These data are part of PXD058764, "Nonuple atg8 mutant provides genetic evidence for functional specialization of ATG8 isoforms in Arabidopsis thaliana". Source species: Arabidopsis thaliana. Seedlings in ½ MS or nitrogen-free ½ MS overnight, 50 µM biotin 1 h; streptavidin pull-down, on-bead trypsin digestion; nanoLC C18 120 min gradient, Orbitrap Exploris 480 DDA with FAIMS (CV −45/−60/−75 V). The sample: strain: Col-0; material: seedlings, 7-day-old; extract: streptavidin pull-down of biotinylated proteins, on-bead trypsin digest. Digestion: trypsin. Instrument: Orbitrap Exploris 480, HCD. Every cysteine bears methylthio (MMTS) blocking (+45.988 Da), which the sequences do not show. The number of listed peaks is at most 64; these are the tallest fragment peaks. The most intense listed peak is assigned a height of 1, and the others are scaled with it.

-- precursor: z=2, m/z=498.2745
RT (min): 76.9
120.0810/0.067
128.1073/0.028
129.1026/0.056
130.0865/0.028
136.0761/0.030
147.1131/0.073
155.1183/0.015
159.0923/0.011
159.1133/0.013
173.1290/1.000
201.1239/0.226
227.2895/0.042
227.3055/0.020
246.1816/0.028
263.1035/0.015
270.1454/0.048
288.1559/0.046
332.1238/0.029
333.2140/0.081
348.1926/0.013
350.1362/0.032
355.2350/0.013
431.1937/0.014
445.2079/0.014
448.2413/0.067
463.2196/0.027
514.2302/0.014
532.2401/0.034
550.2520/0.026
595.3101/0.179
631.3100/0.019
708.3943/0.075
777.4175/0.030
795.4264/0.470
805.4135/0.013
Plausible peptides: {"SLSLFDSVK": 0.99}
Mods: none
Molecular formula: C45H74N10O15
Calculated monoisotopic mass: 994.5335 Da
Precursor mass error: +0.9 ppm
Residues whose order the peaks leave open: S1-L2
Peak assignments: 120.0810 F immonium | 129.1026 y1-H2O | 130.0865 y1-NH3 | 147.1131 y1 | 173.1290 a2 | 201.1239 b2 | 246.1816 y2 | 263.1035 FD internal | 270.1454 b3-H2O | 288.1559 b3 | 332.1238 FDS-H2O internal | 333.2140 y3 | 348.1926 SLF internal | 350.1362 FDS internal | 448.2413 y4 | 463.2196 SLFD internal | 595.3101 y5 | 708.3943 y6 | 777.4175 y7-H2O | 795.4264 y7